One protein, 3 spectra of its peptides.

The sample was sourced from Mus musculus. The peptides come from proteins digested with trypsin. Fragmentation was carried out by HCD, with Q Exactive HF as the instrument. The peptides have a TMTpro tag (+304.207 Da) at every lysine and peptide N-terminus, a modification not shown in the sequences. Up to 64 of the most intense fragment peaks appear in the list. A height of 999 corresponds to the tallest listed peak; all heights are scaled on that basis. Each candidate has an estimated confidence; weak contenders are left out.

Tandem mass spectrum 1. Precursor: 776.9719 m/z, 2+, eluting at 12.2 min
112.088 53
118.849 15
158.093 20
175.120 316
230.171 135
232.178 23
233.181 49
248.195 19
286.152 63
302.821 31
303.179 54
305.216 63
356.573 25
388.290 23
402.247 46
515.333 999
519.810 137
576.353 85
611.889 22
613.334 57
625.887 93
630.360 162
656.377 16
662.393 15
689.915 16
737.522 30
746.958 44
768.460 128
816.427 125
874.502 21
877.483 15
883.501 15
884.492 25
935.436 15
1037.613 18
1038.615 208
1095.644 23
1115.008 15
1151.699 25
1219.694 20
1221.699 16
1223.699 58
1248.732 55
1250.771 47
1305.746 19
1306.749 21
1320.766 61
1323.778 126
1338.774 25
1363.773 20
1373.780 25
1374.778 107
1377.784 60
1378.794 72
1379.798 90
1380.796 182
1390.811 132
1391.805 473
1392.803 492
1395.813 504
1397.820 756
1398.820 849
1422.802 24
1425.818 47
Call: KGEDLVQR (confident)
Annotation: 175.12 = y1; 303.18 = y2; 402.25 = y3; 515.33 = y4; 630.36 = y5; 816.43 = y7; 737.52 = b1; 1038.62 = b4; 519.81 = b4^2+; 1151.70 = b5; 576.35 = b5^2+; 1250.77 = b6; 625.89 = b6^2+; 689.92 = b7^2+; 158.09 = y1-17; 286.15 = y2-17; 613.33 = y5-17; 768.46 = parent-17^2+; 112.09 = immonium R-17; 305.22 = whole tag

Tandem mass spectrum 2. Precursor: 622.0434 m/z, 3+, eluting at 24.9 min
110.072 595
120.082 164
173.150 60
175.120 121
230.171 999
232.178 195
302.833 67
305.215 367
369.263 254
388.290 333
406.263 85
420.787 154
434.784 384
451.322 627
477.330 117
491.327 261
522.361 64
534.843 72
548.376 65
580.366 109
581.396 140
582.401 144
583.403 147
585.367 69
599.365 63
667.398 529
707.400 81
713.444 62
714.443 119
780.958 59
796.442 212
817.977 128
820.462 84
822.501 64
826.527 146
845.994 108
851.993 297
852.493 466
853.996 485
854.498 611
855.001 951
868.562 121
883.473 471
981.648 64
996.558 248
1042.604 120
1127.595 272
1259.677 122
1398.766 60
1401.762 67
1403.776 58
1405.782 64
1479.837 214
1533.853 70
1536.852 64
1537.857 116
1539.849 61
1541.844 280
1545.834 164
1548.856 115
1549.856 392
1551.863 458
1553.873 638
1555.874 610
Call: KMLSESEK (confident)
Annotation: 451.32 = y1; 580.37 = y2; 667.40 = y3; 796.44 = y4; 883.47 = y5; 996.56 = y6; 1127.60 = y7; 369.26 = b1^2+; 868.56 = b2; 434.78 = b2^2+; 981.65 = b3; 491.33 = b3^2+; 534.84 = b4^2+; 599.37 = b5^2+; 707.40 = b7^2+; 305.22 = whole tag

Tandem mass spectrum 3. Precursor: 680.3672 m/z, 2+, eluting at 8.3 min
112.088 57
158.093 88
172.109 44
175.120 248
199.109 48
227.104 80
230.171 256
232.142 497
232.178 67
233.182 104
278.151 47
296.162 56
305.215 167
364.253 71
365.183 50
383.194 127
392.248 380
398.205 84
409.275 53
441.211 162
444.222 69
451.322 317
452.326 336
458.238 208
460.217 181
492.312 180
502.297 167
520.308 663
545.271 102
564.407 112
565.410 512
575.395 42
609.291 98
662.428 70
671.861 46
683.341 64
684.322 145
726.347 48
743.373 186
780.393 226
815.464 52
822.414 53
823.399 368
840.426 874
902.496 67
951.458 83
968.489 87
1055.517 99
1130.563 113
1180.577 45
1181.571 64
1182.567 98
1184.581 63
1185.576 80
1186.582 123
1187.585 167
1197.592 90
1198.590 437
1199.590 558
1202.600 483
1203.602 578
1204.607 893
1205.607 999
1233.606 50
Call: SQPPTSPEGR (confident)
Annotation: 175.12 = y1; 232.14 = y2; 458.24 = y4; 545.27 = y5; 743.37 = y7; 840.43 = y8; 968.49 = y9; 392.25 = b1; 520.31 = b2; 815.46 = b5; 902.50 = b6; 158.09 = y1-17; 441.21 = y4-17; 726.35 = y7-17; 822.41 = y8-18; 823.40 = y8-17; 951.46 = y9-17; 502.30 = b2-18; 364.25 = a1; 492.31 = a2; 278.15 = int. PPT-18; 296.16 = int. PPT; 383.19 = int. PPTS; 609.29 = int. PPTSPE; 112.09 = immonium R-17; 305.22 = whole tag

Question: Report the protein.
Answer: Utrophin (Utrn, E9Q6R7).